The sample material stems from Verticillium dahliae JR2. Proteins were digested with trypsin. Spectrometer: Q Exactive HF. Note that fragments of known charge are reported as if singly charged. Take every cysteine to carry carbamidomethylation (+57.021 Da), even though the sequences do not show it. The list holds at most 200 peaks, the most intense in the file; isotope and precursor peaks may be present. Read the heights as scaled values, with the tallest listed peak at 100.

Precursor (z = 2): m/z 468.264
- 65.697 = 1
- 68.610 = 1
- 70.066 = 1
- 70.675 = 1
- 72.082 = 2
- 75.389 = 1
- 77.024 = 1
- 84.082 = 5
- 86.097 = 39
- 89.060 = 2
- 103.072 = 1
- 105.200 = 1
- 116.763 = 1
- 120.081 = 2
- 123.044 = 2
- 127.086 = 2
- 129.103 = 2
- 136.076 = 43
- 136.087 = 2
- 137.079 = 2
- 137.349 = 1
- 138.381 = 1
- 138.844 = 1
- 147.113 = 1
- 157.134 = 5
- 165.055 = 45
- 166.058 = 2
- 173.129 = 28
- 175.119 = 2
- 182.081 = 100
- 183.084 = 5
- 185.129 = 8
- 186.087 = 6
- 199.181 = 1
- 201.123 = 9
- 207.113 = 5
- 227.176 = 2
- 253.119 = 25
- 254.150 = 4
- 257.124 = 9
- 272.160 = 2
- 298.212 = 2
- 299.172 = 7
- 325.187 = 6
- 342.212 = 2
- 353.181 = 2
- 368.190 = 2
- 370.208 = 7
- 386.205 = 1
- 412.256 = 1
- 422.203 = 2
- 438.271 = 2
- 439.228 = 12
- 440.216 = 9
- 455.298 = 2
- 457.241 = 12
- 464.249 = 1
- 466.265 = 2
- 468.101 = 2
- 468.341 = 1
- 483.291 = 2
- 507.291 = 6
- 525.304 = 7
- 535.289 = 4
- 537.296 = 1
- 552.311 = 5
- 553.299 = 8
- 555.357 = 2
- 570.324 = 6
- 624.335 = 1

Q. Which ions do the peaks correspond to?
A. 182.081: y1 +Y | 253.119: y2 +A | 201.123: b2 +SL | 272.160: b3 +A | 386.205: b4 +N | 457.241: b5 +A | 570.324: b6 +L | 254.150: b3-H2O | 368.190: b4-H2O | 439.228: b5-H2O | 440.216: b5-NH3 | 552.311: b6-H2O | 553.299: b6-NH3 | 173.129: a2 | 157.134: int(LA-CO) | 185.129: int(LA) | 186.087: int(AN) | 199.181: int(LL-CO) | 227.176: int(LL) | 257.124: int(ANA) | 298.212: int(ALL) | 299.172: int(LAN) | 370.208: int(LANA) | 412.256: int(NALL) | 86.097: Imm-L/I | 136.076: Imm-Y | 137.079: Imm-Y M+1 | 183.084: y1 M+1

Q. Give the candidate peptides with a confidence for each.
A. SLANALLAY
Certainty: 99%
Not ruled out: nothing close

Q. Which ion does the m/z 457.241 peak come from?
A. m/z 457.241 is assigned as b5, that is, the first 5 residues (SLANA), charge 1+.

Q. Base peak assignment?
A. m/z 182.081 = y1; the last residue (Y), charge 1+.